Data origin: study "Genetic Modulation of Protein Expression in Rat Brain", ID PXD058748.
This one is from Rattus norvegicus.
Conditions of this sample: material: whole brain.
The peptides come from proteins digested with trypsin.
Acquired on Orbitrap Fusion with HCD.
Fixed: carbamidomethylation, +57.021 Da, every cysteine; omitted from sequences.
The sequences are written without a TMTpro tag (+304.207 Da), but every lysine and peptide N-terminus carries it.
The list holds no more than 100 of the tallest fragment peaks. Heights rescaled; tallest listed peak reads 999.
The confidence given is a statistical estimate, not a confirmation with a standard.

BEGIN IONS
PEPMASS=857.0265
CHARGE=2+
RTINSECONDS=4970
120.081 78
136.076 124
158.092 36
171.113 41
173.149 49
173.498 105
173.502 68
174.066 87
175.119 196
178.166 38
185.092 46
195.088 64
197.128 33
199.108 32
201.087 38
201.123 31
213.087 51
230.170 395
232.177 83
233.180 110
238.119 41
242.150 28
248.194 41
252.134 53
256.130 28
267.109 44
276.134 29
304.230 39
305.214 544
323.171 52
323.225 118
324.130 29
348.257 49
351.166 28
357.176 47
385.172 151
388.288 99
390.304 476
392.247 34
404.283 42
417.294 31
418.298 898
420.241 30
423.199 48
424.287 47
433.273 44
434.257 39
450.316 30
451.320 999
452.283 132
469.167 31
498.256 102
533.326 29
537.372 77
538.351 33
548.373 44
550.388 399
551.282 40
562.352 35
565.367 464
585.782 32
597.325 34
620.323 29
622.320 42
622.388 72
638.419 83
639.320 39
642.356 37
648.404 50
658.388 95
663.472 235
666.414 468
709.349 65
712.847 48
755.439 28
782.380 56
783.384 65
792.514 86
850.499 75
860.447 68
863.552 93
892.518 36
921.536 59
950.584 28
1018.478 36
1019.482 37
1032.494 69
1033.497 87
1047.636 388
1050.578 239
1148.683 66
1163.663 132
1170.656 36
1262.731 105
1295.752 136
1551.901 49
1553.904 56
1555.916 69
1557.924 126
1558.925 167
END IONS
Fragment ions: 451.320: y1 +K, 550.388: y2 +V, 663.472: y3 +I, 792.514: y4 +E, 863.552: y5 +A, 950.584: y6 +S, 1047.636: y7 +P, 1148.683: y8 +T, 1295.752: y9 +F, 418.298: b1 +I, 565.367: b2 +F, 666.414: b3 +T, 850.499: b5 +PS, 921.536: b6 +A, 1050.578: b7 +E, 1163.663: b8 +I, 1262.731: b9 +V, 648.404: b3-H2O, 390.304: a1, 537.372: a2, 638.419: a3, 171.113: internal-TP-CO, 185.092: internal-PS, 199.108: internal-TP, 201.087: internal-AE, 238.119: internal-PSA-H2O, 256.130: internal-PSA, 357.176: internal-TPSA, 385.172: internal-PSAE, 498.256: internal-PSAEI, 597.325: internal-PSAEIV, 120.081: immonium F, 305.214: tag ion
Plausible peptides:
  IFTPSAEIVK | 99%
Mass error: +0.9 ppm | Bond coverage: 9 of 9 | Measured neutral mass: 1712.038 Da